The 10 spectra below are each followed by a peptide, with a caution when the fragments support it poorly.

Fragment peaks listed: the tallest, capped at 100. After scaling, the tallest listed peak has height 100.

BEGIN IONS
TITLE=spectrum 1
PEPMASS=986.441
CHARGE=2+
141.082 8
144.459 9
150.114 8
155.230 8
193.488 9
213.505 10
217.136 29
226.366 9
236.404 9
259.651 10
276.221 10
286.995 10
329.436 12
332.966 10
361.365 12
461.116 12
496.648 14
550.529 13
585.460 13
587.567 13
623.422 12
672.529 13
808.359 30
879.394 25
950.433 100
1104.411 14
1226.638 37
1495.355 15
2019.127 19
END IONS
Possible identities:
1. MLENYEEIAAGDEGQFR (0.60)
Labelled peaks: a2+ = 217.136, y7+ = 808.359, y8+ = 879.394, y9+ = 950.433

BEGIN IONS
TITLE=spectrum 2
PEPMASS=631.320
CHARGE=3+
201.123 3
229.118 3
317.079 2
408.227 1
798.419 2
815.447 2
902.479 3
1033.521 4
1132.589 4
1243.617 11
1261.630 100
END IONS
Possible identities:
1. QM[Oxidation]LKNETESDIIADLR (0.90)
Order not shown by the fragments: Q1-N5, T7-E8, D10-R16
Labelled peaks: DI-CO internal = 201.123, DI internal = 229.118, y7+ = 815.447, y8+ = 902.479, y10+ = 1132.589, y11-H2O+ = 1243.617, y11+ = 1261.630

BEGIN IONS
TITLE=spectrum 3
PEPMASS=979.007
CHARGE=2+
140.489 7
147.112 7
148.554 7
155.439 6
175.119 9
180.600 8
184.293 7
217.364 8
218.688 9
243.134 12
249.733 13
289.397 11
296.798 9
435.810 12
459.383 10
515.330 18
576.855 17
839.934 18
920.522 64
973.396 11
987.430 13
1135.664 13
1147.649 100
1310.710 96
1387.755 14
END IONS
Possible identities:
1. ELFEQYGAVYEINILR (0.90)
Order not shown by the fragments: E1-L2, F3-Q5, G7-V9, Y10-I12, N13-L15
Labelled peaks: y1+ = 175.119, b2+ = 243.134, y4+ = 515.330, y7+ = 920.522, y10+ = 1147.649, y11+ = 1310.710

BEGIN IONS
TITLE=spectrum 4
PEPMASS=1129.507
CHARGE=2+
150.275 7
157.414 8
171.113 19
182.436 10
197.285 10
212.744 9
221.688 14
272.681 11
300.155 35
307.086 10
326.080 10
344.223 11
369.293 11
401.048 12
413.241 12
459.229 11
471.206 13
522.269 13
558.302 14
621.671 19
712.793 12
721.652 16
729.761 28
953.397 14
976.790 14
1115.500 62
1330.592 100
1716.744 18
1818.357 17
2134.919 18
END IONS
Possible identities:
1. VAELEEEQSQGSSSYSDWVK (0.90)
Order not shown by the fragments: V1-A2, E6-Q8, S9-Q10, G11-K20
Labelled peaks: b2+ = 171.113, b3+ = 300.155, b4+ = 413.241, y10+ = 1115.500, y12+ = 1330.592, y15+ = 1716.744

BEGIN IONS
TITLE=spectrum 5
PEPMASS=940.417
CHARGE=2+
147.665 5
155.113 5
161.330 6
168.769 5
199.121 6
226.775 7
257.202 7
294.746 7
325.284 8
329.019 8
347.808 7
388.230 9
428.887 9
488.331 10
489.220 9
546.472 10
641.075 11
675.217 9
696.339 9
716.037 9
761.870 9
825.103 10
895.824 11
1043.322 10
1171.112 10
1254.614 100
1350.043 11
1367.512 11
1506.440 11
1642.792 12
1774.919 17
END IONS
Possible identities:
1. NYM[Oxidation]SNPSYNYEIVNR (0.60)
Labelled peaks: y3+ = 388.230, y10+ = 1254.614

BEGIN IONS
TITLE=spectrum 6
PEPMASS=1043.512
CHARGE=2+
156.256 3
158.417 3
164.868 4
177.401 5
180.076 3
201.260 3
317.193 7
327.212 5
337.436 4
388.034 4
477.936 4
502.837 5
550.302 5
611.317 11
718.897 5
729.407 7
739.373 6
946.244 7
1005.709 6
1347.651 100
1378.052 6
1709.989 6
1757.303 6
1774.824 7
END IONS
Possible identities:
1. ASAGPQVQPSTSASSANLDAAR (0.60)
Labelled peaks: y3+ = 317.193, PQVQP internal = 550.302, b7+ = 611.317, b8+ = 739.373, y14+ = 1347.651

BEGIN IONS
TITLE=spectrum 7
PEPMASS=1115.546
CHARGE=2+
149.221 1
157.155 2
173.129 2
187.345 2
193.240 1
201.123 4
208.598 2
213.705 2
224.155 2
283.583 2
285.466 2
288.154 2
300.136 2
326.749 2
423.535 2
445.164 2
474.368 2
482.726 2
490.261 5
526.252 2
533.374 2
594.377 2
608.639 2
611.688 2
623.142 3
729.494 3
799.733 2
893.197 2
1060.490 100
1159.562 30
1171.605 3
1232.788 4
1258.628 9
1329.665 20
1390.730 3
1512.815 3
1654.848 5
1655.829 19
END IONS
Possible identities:
1. SISSSNPDLAVVPGSVDDEVSR (0.90)
Order not shown by the fragments: S1-I2, S4-N6, P7-L9, P13-D18, E19-R22
Labelled peaks: a2+ = 173.129, b2+ = 201.123, b3+ = 288.154, y4+ = 490.261, y10+ = 1060.490, y11+ = 1159.562, y12+ = 1258.628, y13+ = 1329.665, y16+ = 1654.848

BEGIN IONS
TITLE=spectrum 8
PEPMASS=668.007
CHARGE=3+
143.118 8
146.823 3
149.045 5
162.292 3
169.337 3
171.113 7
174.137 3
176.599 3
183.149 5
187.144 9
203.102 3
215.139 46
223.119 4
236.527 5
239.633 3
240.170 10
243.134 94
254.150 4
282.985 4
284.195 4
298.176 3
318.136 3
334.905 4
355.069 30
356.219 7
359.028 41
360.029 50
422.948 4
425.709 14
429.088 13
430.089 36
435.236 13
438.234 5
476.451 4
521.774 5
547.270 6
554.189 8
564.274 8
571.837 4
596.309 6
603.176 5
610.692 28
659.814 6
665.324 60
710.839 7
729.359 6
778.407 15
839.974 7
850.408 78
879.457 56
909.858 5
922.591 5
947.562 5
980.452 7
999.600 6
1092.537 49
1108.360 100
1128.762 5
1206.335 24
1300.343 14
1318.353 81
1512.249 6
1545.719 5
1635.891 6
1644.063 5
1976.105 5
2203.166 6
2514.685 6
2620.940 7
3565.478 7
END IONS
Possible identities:
1. AVLESNPDSPITITEPYR (0.90)
Order not shown by the fragments: A1-V2, E4-I11, P16-R18
Labelled peaks: a2+ = 143.118, b2+ = 171.113, b3+ = 284.195, y3+ = 435.236, y4+ = 564.274, b6-H2O+ = 596.309, y5+ = 665.324, y6+ = 778.407, y7+ = 879.457

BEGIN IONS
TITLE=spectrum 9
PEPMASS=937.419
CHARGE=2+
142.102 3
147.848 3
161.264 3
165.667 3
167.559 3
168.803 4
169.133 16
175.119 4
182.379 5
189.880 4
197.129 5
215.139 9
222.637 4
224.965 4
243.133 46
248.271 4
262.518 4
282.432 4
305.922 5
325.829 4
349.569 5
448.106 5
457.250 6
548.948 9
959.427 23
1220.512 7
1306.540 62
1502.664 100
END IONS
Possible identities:
1. IEEPVSMEMDNHLSDK (0.90)
Order not shown by the fragments: I1-E2, P4-V5, S6-E8, M9-K16
Labelled peaks: PV-CO internal = 169.133, PV internal = 197.129, a2+ = 215.139, b2+ = 243.133, y8+ = 959.427, y11+ = 1306.540, y13+ = 1502.664

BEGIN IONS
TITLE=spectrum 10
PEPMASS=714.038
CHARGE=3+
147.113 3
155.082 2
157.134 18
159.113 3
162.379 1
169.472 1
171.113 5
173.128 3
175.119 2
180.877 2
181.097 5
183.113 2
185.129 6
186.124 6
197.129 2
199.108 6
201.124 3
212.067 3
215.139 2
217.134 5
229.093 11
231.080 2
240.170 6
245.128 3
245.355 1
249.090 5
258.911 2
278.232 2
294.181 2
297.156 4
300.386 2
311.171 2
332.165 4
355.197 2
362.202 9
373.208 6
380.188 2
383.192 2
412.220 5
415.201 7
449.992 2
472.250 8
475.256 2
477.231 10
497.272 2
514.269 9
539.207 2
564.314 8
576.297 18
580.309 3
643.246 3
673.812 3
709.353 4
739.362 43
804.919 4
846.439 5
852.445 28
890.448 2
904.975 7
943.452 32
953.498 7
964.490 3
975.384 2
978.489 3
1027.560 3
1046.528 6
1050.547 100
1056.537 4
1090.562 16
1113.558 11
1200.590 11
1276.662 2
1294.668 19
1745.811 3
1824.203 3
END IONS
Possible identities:
1. ALM[Oxidation]TVGKEPFPTIYVDSQK (0.99)
Order not shown by the fragments: A1-L2, T4-V5, G6-E8, S17-Q18
Labelled peaks: y1+ = 147.113, a2+ = 157.134, PT-CO internal = 171.113, TV-CO internal = 173.128, PT-H2O internal = 181.097, TV-H2O internal = 183.113, b2+ = 185.129, GK internal = 186.124, TI-H2O internal = 197.129, PT internal = 199.108, TV internal = 201.124, TI internal = 215.139, PF-CO internal = 217.134, M[Oxidation]T-H2O internal = 231.080, PF internal = 245.128, M[Oxidation]T internal = 249.090, b3+ = 332.165, KEP internal = 355.197, y3+ = 362.202, GKEP internal = 412.220, b4-H2O+ = 415.201, b9++ = 472.250, PTIY internal = 475.256, y4+ = 477.231, b5-H2O+ = 514.269, y5+ = 576.297, y6+ = 739.362, y14++ = 804.919, b8+ = 846.439, y7+ = 852.445, y16++ = 904.975, y8+ = 953.498, y17++ = 978.489, y9+ = 1050.547, b10+ = 1090.562, y11-H2O+ = 1276.662, y11+ = 1294.668

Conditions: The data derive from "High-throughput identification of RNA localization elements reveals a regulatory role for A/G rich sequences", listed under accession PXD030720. This sample is of Mus musculus origin. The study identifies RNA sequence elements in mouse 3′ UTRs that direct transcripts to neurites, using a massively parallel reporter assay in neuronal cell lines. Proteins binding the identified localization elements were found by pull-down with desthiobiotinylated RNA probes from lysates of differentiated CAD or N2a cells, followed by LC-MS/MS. Protease used: trypsin. Mass spectrometer used: Q Exactive HF. Processing: isotope clusters collapsed and converted to charge 1; other peaks left as measured.